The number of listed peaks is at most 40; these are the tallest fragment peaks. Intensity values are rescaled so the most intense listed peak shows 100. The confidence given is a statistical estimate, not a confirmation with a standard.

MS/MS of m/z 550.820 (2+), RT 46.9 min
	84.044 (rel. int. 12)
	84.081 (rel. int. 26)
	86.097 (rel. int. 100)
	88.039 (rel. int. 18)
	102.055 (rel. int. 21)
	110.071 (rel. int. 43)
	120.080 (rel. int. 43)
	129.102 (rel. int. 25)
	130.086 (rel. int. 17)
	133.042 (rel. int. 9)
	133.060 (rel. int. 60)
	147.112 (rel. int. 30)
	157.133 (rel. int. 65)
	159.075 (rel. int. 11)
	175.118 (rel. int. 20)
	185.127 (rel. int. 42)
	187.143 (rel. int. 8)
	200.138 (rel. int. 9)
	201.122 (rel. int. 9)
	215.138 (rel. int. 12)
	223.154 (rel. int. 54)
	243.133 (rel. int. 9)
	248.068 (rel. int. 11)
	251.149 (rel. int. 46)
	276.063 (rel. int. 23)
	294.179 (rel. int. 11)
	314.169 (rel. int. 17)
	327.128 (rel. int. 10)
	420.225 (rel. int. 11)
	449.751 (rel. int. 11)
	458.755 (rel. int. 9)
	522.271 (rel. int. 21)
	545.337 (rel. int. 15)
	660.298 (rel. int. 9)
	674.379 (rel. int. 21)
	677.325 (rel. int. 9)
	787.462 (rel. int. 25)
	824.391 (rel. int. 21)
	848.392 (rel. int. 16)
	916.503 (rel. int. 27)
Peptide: ALELELERK
ID confidence: 99%
Theoretical neutral mass: 1099.6237 Da
Matched intensity: 48%
Cleavages seen: 5 of 8
Source protein: Moesin a (MSN, A0A671WQX7)
Protein positions: 388-396
Protein's organism: Sparus aurata
Order not shown by the fragments: A1-L2, L6-R8
Peaks accounted for: immonium L/I (86.097), a2 (157.133), b2 (185.127), y1 (147.112), y7 (916.503), immonium K-NH3 (84.081), y6 (787.462), y1-H2O (129.102), immonium E (102.055), y5 (674.379), b3 (314.169), y1-NH3 (130.086), y4 (545.337), immonium E-H2O (84.044), y7-H2O^2 (449.751), y7^2 (458.755)

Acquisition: Sampled organism(s): Sparus aurata. Conditions of this sample: material: skin mucus; treatment: hypoxia. The sample was digested using trypsin. Tandem mass spectra were obtained on Q Exactive.